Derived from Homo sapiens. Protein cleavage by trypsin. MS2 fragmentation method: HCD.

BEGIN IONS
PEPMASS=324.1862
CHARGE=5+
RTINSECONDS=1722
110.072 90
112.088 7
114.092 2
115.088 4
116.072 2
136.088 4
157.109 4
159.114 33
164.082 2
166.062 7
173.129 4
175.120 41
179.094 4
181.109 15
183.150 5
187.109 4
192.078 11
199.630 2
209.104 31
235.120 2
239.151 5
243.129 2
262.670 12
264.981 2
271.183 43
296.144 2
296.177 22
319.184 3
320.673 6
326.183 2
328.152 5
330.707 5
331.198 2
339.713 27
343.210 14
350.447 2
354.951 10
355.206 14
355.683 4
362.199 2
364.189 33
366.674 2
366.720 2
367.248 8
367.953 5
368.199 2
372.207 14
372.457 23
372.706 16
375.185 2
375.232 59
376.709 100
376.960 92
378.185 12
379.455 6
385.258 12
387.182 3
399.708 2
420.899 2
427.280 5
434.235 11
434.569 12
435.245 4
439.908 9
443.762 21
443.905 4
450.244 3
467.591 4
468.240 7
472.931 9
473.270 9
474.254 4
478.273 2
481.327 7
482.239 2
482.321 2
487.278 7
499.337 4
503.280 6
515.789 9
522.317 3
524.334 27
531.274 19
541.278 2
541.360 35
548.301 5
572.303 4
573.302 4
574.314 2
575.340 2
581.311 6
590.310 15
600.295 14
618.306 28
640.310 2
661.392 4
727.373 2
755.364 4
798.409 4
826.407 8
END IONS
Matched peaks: y1 +R 175.120; y4 +PLR 541.360; y4²⁺ 271.183; y5²⁺ +H 339.713; y6²⁺ +A 375.232; y7²⁺ +H 443.762; y7³⁺ 296.177; y8²⁺ +S 487.278; y9²⁺ +G 515.789; y10²⁺ +M 581.311; y11³⁺ +R 439.908; y12³⁺ +V 472.931; y1-H2O 157.109; y3-NH3 427.280; y4-NH3 524.334; y4-NH3²⁺ 262.670; y5-NH3 661.392; y5-NH3²⁺ 331.198; y6-NH3²⁺ 366.720; y7-NH3²⁺ 435.245; y8-H2O²⁺ 478.273; y10-H2O²⁺ 572.303; a2 173.129; internal SVR 343.210; internal PLR 367.248; internal SVRM 474.254; immonium H 110.072; immonium R-NH3 112.088; y12³⁺ M+1 473.270
What it could be: {"LSVRMGSHAHPLRR": "99%"}
Modified residues: none | Molecular formula: C68H117N27O17S | Monoisotopic mass: 1615.8841 Da | Mass error: +6.5 ppm | Bond coverage: 10 of 13 | Residues whose order the peaks leave open: L1-S2, P11-R13